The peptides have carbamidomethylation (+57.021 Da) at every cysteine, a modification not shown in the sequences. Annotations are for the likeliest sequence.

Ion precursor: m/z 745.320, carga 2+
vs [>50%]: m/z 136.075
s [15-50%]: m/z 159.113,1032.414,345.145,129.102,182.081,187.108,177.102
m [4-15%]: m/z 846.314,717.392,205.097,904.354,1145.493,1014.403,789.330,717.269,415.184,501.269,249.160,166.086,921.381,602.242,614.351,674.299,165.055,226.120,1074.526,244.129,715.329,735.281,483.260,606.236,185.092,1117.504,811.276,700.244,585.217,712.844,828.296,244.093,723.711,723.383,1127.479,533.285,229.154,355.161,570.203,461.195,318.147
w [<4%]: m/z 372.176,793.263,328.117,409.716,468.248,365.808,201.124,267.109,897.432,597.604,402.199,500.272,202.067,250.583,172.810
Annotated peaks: 182.081: y1 +Y, 345.145: y2 +Y, 187.108: b2 +SV, 674.299: b6, 789.330: b7 +D, 904.354: b8 +D, 1032.414: b9 +Q, 1145.493: b10 +L, 1014.403: b9-H2O, 1127.479: b10-H2O, 159.113: a2, 1117.504: a10, 244.093: internal DQ, 244.129: internal DK, 136.075: immonium Y
Best match: SVEDKDDDQLYY
Estimated confidence: very strong
Not ruled out: nothing close
Formula: C64H92N14O27
Theoretical neutral mass: 1488.6256 Da
Protein match: Multifunctional procollagen lysine hydroxylase and glycosyltransferase (let-268, Q20679)
Species: Caenorhabditis elegans
Observed mass: 1488.625 Da
Residues the ladder does not order: S1-V2, E3-D6

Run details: The analysed material came from Caenorhabditis elegans. Sample details: strain: syp-4::ha(ie29); gfp::cosa-1(meIs8); genotype: HA-tagged SYP-4, GFP-tagged COSA-1; material: meiotic nuclei from germline; time: young adult (48 hours after L1); medium: peptone-enriched nematode growth medium with E. coli OP50; treatment: bait: anti-HA antibody (SYP-4::HA); extract: anti-HA immunoprecipitation, in-gel digestion. Protease: chymotrypsin.